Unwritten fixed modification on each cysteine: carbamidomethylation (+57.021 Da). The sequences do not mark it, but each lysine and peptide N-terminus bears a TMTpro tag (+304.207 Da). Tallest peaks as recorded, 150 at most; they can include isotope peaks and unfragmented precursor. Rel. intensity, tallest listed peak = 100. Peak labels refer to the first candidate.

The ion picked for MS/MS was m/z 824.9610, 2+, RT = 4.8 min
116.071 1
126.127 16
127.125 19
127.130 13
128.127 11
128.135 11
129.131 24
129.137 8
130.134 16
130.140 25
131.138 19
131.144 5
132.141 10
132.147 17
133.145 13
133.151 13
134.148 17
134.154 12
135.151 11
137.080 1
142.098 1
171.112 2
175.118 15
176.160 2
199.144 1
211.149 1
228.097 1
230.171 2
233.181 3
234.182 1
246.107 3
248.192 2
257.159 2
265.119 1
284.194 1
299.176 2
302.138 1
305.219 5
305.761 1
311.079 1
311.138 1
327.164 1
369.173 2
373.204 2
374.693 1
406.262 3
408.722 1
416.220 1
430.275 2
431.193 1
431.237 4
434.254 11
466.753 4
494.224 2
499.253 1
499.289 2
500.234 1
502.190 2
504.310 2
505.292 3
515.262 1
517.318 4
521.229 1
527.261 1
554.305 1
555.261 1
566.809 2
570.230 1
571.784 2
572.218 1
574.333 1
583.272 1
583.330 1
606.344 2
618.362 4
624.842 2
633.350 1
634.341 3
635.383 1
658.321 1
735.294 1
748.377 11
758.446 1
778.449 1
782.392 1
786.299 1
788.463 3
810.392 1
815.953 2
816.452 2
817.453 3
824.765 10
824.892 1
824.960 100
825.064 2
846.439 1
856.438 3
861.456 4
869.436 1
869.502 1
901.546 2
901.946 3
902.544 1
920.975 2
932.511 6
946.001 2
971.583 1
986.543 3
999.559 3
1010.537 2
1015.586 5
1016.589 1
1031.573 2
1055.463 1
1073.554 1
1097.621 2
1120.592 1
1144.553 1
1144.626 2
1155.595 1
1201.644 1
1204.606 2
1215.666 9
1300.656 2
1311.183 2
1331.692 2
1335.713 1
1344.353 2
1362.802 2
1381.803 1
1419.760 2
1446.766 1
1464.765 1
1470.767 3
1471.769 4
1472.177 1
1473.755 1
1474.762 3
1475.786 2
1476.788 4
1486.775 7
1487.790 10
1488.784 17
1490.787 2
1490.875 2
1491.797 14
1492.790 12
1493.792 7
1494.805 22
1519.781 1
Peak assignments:
175.118,y(1)
430.275,y(4)
517.318,y(5)
618.362,y(6)
788.463,y(8)
901.546,y(9)
1015.586,y(10)
1144.626,y(11)
1215.666,y(12)
434.254,b(1)
505.292,b(2)
634.341,b(3)
748.377,b(4)
861.456,b(5)
932.511,b(6)
1031.573,b(7)
257.159,y(2)-NH3
499.289,y(5)-H2O
1201.644,b(9)-H2O
406.262,a(1)
606.344,a(3)
815.953,parent-H2O²⁺
824.960,parent²⁺
228.097,internal TSG-H2O
246.107,internal TSG
284.194,internal IAV
126.127,reporter ion
127.125,reporter ion
127.130,reporter ion
128.127,reporter ion
128.135,reporter ion
129.131,reporter ion
129.137,reporter ion
130.134,reporter ion
130.140,reporter ion
131.138,reporter ion
131.144,reporter ion
132.141,reporter ion
132.147,reporter ion
133.145,reporter ion
133.151,reporter ion
134.148,reporter ion
134.154,reporter ion
135.151,reporter ion
816.452,parent-H2O²⁺ iso1
902.544,y(9) iso1
1016.589,y(10) iso1
First choice: EAENIAVTSGVVR
Conf.: 0.99
PTMs: only the fixed ones
Formula: C64[13C]7H122N18[15N]2O24
Mass error: -2.5 ppm
Explained intensity: 65%
Backbone bonds with an ion: 10 of 12
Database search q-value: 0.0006
Protein's organism: Homo sapiens
Neutral mass: 1647.907 Da
Specificity: one end was not made by the enzyme

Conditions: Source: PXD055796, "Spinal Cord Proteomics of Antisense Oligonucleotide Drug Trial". This sample is of Homo sapiens origin. Experimental condition: run type: fraction series; material: spinal cord tissue; extract: high-pH reversed-phase peptide fraction; fraction: 54. Peptides were generated by digestion with trypsin. Fragmentation: HCD; instrument: Orbitrap Astral.